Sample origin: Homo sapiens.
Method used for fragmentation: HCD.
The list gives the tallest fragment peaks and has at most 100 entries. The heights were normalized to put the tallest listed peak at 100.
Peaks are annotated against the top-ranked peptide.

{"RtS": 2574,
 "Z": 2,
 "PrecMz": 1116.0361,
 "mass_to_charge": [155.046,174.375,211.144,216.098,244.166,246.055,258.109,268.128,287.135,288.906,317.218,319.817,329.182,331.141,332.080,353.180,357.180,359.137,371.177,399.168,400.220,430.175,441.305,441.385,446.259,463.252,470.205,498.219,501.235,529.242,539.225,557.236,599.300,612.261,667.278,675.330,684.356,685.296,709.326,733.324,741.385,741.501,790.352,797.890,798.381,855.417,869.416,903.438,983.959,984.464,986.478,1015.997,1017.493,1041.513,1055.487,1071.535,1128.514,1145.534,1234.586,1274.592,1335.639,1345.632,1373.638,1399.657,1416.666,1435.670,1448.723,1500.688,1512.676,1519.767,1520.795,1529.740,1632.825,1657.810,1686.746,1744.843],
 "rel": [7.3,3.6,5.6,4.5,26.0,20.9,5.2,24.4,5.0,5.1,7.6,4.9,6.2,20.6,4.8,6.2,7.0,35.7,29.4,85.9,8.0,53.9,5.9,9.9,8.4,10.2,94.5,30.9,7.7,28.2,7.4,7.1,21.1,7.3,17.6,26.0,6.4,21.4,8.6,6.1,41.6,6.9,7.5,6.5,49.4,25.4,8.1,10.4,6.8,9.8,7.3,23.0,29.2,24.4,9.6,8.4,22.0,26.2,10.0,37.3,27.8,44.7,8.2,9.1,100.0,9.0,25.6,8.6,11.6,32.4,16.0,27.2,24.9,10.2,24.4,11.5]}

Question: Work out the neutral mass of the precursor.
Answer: With 1.00728 as the proton mass, (m/z − 1.00728) × 2 = 2230.058 Da.

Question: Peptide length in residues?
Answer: The peptide has 21 residues.

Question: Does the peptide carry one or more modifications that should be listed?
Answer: Yes. Reportable: carbamidomethylation on C1.

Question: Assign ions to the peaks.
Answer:
317.218	y3 +GLK
446.259	y4 +E
675.330	y6 +ND
790.352	y7 +D
903.438	y8 +L
1017.493	y9 +N
1145.534	y10 +Q
1274.592	y11 +E
1345.632	y12 +A
1416.666	y13 +A
1529.740	y14 +I
1657.810	y15 +Q
1744.843	y16 +S
1128.514	y10-NH3
1399.657	y13-NH3
685.296	b7-NH3
798.381	b8-NH3
869.416	b9-NH3
287.135	internal ASQ
329.182	internal SQI
400.220	internal LASQ

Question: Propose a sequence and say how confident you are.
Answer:
1. C[Carbamidomethyl]AALASQIAAEQNLDNDEGLK [99%]

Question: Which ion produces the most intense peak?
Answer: Assignment for m/z 1416.666: y13, i.e. the last 13 residues (AAEQNLDNDEGLK), charge 1+.

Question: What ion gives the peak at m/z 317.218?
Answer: m/z 317.218 is identified as y3, representing the last 3 residues (GLK), charge 1+.